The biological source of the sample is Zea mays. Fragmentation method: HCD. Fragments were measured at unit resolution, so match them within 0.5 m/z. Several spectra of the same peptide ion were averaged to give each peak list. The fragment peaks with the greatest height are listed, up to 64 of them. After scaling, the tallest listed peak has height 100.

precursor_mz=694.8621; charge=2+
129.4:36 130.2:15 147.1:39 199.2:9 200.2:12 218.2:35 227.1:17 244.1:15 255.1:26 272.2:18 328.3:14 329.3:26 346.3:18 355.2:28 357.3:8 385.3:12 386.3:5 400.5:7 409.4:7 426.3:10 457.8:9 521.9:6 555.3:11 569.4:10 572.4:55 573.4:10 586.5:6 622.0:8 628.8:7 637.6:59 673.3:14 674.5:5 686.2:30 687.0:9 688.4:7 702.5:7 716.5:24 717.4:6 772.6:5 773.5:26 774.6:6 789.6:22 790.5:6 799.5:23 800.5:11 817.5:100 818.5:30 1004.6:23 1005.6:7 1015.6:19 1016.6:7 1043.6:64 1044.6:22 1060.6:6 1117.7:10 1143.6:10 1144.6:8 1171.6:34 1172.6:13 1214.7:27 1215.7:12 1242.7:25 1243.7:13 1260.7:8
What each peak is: 147.1: y1, 218.2: y2, 346.3: y3, 572.4: y5, 673.3: y6, 1004.6: y9, 1117.7: y10, 637.6: y11 2+, 272.2: b2, 385.3: b3, 569.4: b5, 716.5: b6, 817.5: b7, 409.4: b7 2+, 457.8: b8 2+, 1043.6: b9, 1171.6: b10, 586.5: b10 2+, 1242.7: b11, 622.0: b11 2+, 130.2: y1-NH3, 200.2: y2-H2O, 328.3: y3-H2O, 329.3: y3-NH3, 555.3: y5-NH3, 255.1: b2-NH3, 799.5: b7-H2O, 244.1: a2, 357.3: a3, 688.4: a6, 1015.6: a9, 1143.6: a10, 1214.7: a11, 686.2: precursor-H2O 2+, 573.4: y5 iso1, 674.5: y6 iso1, 717.4: b6 iso1, 800.5: b7-H2O iso1, 818.5: b7 iso1, 1005.6: y9 iso1, 1044.6: b9 iso1, 1172.6: b10 iso1, 1243.7: b11 iso1
Top hit: DRLPSFTPEQAK [almost certain]
PTMs: none | Chemical formula: C61H97N17O20 | Theoretical neutral mass: 1387.7096 Da | Explained intensity: 79% | Residues whose order the peaks leave open: P4-S5